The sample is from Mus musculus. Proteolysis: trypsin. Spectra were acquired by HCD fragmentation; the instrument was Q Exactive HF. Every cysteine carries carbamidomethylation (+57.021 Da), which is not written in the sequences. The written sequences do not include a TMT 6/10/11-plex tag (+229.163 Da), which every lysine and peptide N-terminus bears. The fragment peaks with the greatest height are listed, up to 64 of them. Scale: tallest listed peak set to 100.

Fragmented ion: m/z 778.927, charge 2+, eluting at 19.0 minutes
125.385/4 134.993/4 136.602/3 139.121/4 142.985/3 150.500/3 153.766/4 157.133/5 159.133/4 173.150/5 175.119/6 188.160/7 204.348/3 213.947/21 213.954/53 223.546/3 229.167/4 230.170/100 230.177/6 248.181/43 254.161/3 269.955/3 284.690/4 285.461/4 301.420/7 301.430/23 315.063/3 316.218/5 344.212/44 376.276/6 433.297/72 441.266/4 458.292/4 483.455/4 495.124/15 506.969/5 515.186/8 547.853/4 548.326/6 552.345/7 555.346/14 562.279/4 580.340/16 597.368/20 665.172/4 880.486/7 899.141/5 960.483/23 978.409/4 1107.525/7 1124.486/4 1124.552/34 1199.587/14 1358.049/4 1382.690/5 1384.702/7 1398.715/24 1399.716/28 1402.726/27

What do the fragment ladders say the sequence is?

Precursor m/z 778.927, charge 2+, neutral mass 1555.839 Da.

y-ion series, C-terminus onward, starting at 19.018 (water plus a proton):
y1 376.276: +357.258 = K(+229.16)
y2 433.297: +57.021 = G
y3 548.326: +115.029 = D
y ion 960.483: +412.157 = a stretch of undetermined residues
Last y -> MH+ (whole peptide): 596.36 = a stretch of undetermined residues

b ladder from the N-terminus, baseline proton = 1.007:
b1 344.212: +343.205 = N with the terminal +229.16
b2 441.266: +97.054 = P
b3 597.368: +156.102 = R
b ion 880.486: +283.118 = a gap that could be P + W
b ion 1124.552: +244.066 = a gap that could be D + E
Delta (MH+ - H2O - last b): 414.28 = a gap that could be G + K(+229.16)

Between the cleavages of b 880.486 and y 548.326, by the precursor mass: 129.04 = E

Reading, N- to C-terminus: NPR[283.118 Da]EDGK (unresolved stretches are given as masses).

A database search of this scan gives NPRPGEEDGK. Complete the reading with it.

- PGE: calculated 283.117, observed 283.118
Whole peptide: calculated 1555.836 Da, measured 1555.839.

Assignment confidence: 99%
Peak identities: 230.170 = cleaved tag | 316.218 = a1+ | 344.212 = b1+ | 376.276 = y1+ | 433.297 = y2+ | 441.266 = b2+ | 548.326 = y3+ | 580.340 = b3-NH3+ | 597.368 = b3+ | 880.486 = b6+ | 960.483 = y7+ | 1107.525 = b8-NH3+ | 1124.552 = b8+